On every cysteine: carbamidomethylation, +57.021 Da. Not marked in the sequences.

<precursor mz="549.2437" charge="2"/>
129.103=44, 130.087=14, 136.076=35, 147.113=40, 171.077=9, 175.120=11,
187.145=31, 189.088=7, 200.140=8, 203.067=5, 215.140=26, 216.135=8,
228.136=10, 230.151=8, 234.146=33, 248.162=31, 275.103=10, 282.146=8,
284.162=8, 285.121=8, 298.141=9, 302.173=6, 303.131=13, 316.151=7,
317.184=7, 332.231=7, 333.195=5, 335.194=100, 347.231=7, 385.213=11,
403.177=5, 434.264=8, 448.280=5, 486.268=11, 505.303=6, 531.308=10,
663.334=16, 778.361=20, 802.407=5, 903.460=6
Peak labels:
- y1+ +K, 147.113
- y3+ +GK, 332.231
- y6+ +SED, 663.334
- y7+ +D, 778.361
- y1-H2O+, 129.103
- y1-NH3+, 130.087
- Y immonium, 136.076
Best hit: [Formyl]-QYDSEDGKK 0.85
Elemental formula: C45H68N12O20
Calculated mass: 1096.4673 Da
Mass error: +5.1 ppm
Intensity explained: 28%
Bonds covered: 4 of 8
Residues the ladder does not order: Q1-Y2, S4-D6, G7-K8

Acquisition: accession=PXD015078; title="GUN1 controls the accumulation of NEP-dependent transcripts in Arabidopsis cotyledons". The specimen is from Arabidopsis thaliana. Cleavage enzyme: trypsin. Spectra from Q Exactive.